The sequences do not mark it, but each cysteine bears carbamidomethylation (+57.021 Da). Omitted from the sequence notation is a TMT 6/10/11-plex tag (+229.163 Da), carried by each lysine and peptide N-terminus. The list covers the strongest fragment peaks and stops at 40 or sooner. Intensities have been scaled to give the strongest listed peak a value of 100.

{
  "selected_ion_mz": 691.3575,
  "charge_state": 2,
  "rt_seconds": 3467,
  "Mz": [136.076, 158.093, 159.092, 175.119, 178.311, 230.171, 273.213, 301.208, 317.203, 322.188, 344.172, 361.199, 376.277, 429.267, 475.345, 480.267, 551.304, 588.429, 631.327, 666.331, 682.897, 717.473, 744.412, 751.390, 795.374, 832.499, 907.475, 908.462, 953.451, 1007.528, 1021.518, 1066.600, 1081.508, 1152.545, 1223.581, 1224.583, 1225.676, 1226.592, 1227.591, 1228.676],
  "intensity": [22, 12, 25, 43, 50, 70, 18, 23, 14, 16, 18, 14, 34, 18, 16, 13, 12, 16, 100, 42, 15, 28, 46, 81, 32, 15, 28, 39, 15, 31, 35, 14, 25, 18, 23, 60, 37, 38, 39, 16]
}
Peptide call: AQSDLYNWR, probability 99%
Modifications: only the fixed ones; Calculated monoisotopic mass: 1380.6989 Da; Error: +1.1 ppm; Intensity explained: 49%; Measured neutral mass: 1380.700 Da
Fragment assignments: 136.076 imm Y, 158.093 y1-NH3, 159.092 imm W, 175.119 y1, 230.171 intact tag, 273.213 a1, 301.208 b1, 344.172 y2-NH3, 361.199 y2, 429.267 b2, 631.327 b4, 744.412 b5, 751.390 y5, 907.475 b6, 953.451 y7, 1021.518 b7, 1081.508 y8

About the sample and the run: Derived from Arabidopsis thaliana. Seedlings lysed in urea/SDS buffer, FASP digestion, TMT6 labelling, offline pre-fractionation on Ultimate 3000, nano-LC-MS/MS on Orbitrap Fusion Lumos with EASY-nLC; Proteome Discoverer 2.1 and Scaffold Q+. Sample details: strain: Col-4; material: seedlings; genotype: wild type; medium: half-strength Murashige and Skoog, 1% sucrose, agar; fraction: 5. Digestion of the proteins employed trypsin. Setup: Orbitrap Fusion Lumos, HCD.